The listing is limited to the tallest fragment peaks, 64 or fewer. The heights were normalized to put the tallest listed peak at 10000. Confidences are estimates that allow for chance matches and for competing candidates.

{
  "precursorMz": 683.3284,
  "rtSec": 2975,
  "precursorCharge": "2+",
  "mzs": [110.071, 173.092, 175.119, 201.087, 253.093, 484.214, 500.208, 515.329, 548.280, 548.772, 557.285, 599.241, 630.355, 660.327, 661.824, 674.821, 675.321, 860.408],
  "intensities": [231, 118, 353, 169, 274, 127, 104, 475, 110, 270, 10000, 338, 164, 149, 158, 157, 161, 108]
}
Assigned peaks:
175.119: y1
515.329: y4
630.355: y5
860.408: y7
557.285: y9^2
253.093: b2
548.280: y9-H2O^2
548.772: y9-NH3^2
674.821: precursor-NH3^2
484.214: DPRD internal
599.241: PRDDD internal
110.071: imm H
675.321: precursor-NH3^2 M+1
Putative peptide: HDPRDDDLNLR, 99%
Modifications: none; Chemical formula: C55H88N20O21; Intensity explained: 95%; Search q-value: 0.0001; Precursor neutral mass: 1364.642 Da

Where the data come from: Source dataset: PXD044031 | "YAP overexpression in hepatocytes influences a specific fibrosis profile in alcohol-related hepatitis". The origin of the sample is Homo sapiens. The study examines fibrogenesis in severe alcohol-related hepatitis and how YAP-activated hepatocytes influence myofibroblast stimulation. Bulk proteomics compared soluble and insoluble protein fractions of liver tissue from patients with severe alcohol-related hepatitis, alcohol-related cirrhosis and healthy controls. The sample: material: liver tissue; extract: insoluble fraction (RIPA pellet re-extraction). The digest was prepared with trypsin. MS/MS on Q Exactive Plus, fragmentation by HCD.